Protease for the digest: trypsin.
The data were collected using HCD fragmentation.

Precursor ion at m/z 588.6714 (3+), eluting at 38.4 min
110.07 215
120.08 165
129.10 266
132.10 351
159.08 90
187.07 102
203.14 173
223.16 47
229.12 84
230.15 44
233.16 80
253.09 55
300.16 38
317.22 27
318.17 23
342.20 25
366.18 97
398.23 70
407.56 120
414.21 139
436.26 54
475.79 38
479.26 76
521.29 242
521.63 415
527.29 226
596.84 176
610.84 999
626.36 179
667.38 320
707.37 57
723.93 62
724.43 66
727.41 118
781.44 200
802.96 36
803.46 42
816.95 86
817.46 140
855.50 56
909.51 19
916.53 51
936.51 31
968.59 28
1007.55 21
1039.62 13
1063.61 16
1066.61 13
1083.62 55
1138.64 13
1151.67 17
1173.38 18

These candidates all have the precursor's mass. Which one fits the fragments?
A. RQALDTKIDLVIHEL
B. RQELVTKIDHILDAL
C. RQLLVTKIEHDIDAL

Answer B: RQELVTKIDHILDAL. Match counts for b and y ions: 3 for A, 17 for B and 8 for C.

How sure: confident
Peak assignments: imm. H 110.07, y1 132.10, int. DA-CO 159.08, int. DA 187.07, y2 203.14, int. ID 229.12, int. TK 230.15, int. DH 253.09, y3-H2O 300.16, y3 318.17, int. ELV 342.20, int. IDH 366.18, b3 414.21, b8-H2O^2 475.79, int. IDHI 479.26, b4 527.29, b10^2 610.84, b5 626.36, b11^2 667.38, b12^2 723.93, b12^2 isotope 724.43, b6 727.41, b13^2 781.44, b14^2 816.95, b14^2 isotope 817.46, b7 855.50, y8 909.51, b8 968.59, b9 1083.62, y10 1138.64